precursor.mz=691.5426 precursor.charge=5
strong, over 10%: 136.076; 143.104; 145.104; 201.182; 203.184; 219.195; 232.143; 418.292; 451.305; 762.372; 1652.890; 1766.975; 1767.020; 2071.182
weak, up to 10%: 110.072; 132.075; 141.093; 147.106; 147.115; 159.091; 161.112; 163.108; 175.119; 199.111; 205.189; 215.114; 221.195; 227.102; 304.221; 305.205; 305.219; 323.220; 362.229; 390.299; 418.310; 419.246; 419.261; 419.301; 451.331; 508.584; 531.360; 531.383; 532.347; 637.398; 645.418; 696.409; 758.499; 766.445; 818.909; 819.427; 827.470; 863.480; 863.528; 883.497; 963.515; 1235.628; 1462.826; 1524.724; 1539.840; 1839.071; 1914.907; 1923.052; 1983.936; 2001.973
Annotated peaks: 418.292 is b1; 136.076 is imm Y; 762.372 is b12^2; 863.480 is y4; 637.398 is y2; 159.091 is imm W; 110.072 is imm H; 766.445 is y3; 818.909 is b13^2; 1914.907 is b15; 1539.840 is y11; 2001.973 is b16; 390.299 is a1; 508.584 is b12^3; 532.347 is b3; 1983.936 is b16-18
Sequence: [iTRAQ8plex]-IGGTNHSHATQDLYDSIAAGNYPEWK[iTRAQ8plex]
Posterior probability: 0.90
PTMs: an iTRAQ 8-plex tag on the N-terminus and an iTRAQ 8-plex tag on K26
Matched intensity: 22%
Backbone bonds with an ion: 9 of 25
Taxon: Arachis hypogaea
Precursor neutral mass: 3452.677 Da

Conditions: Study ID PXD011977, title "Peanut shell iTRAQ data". The sample was prepared from Arachis hypogaea. Sample details: run type: fraction series; material: shell; extract: high-pH reversed-phase peptide fraction; itraq channels: mixed treatment conditions. The digestion used trypsin. Instrument for these spectra: TripleTOF 5600.